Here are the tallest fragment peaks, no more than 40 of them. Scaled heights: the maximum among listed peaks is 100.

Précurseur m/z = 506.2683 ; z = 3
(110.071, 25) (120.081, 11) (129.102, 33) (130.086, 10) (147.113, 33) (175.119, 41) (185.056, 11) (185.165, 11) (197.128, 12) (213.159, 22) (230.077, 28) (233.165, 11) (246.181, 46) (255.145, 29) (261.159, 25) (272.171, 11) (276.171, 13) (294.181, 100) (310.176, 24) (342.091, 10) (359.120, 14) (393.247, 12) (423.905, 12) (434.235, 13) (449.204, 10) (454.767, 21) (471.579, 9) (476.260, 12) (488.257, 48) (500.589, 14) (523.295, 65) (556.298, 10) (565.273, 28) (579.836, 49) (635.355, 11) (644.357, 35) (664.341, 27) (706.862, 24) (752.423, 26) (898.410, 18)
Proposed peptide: DNELHRPVMIHR - 0.99
Calculated mass: 1515.7729 Da
Bond coverage: 7 of 11
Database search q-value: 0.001
Termini: one end was not made by the enzyme
Peak annotations: 110.071 immonium H; 175.119 y1; 230.077 b2; 342.091 b3-NH3; 359.120 b3; 454.767 y7++; 500.589 precursor-NH3+++; 523.295 y8++; 556.298 y4; 579.836 y9++; 635.355 y10-H2O++; 644.357 y10++; 752.423 y6

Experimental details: Biological source: Maribacter sp. MAR_2009_72. Sample details: strain: MAR_2009_72 (DSM 29384); material: cells; medium: HaHa_100V with 0.3 g/L casamino acids; treatment: galactose; dose: 2 g/L; time: harvest at OD600 0.25. Proteolysis was carried out with trypsin. The instrument in this experiment was Q Exactive HF; ions were fragmented by HCD.